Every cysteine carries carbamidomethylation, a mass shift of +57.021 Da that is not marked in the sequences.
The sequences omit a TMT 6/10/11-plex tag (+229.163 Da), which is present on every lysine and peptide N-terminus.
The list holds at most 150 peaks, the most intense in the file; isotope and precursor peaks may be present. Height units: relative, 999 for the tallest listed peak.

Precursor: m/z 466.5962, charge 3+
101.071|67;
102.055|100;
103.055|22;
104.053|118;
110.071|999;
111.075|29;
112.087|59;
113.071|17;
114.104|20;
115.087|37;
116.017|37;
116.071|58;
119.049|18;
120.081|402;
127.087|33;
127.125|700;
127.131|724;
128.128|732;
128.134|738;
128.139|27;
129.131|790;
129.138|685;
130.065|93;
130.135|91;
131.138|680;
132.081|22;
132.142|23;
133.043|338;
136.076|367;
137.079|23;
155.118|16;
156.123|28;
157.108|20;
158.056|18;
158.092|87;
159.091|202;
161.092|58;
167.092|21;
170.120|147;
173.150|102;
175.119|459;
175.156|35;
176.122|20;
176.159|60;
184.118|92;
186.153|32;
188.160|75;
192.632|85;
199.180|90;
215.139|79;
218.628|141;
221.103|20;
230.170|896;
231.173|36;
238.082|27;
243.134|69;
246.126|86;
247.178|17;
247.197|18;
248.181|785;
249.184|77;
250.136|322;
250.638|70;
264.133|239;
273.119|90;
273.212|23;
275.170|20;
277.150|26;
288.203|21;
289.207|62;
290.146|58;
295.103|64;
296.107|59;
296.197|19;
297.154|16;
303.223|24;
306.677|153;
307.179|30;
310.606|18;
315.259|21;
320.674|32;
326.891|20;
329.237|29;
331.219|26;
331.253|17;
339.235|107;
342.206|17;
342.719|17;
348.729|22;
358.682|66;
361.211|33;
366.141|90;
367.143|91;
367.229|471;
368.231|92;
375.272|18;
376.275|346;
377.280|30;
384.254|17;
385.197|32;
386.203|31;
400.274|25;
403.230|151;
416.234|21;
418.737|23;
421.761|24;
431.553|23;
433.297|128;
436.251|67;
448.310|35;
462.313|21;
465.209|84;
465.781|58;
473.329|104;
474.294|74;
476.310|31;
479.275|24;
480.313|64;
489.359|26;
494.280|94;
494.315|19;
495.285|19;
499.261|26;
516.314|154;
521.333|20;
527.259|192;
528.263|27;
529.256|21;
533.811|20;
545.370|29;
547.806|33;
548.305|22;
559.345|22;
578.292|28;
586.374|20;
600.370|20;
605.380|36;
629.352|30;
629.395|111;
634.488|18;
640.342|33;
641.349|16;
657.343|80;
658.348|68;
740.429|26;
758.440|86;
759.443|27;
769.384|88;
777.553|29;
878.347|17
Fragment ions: 175.12: y1 +R; 290.15: y2 +D; 403.23: y3 +L; 516.31: y4 +L; 629.40: y5 +L; 758.44: y6 +E; 367.23: b1 +H; 184.12: b1^2+; 527.26: b2 +C; 264.13: b2^2+; 640.34: b3 +L; 320.67: b3^2+; 769.38: b4 +E; 385.20: b4^2+; 157.11: y1-H2O; 158.09: y1-NH3; 273.12: y2-NH3; 740.43: y6-H2O; 339.24: a1; 499.26: a2; 102.06: imm E; 110.07: imm H; 112.09: imm R-NH3; 133.04: imm C(cam); 230.17: cleaved tag; 127.13: reporter ion; 127.13: reporter ion; 128.13: reporter ion; 128.13: reporter ion; 128.14: reporter ion; 129.13: reporter ion; 129.14: reporter ion; 130.14: reporter ion; 131.14: reporter ion; 111.08: imm H iso1; 132.14: reporter ion iso1; 176.12: y1 iso1; 231.17: cleaved tag iso1; 368.23: b1 iso1; 528.26: b2 iso1; 641.35: b3 iso1; 759.44: y6 iso1
Sequence: HCLELLLDR [0.99]
PTMs: only the fixed ones
Chemical formula: C58[13C]4H105N16[15N]O17S
Precursor mass error: -2.3 ppm
Explained intensity: 60%
Backbone bonds with an ion: 8 of 8

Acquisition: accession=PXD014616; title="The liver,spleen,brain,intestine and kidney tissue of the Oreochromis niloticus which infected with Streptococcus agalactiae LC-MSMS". Organism of origin: Oreochromis niloticus niloticus. Experimental condition: fraction: 10. The protease used was trypsin. Spectra from Q Exactive, fragmentation method HCD.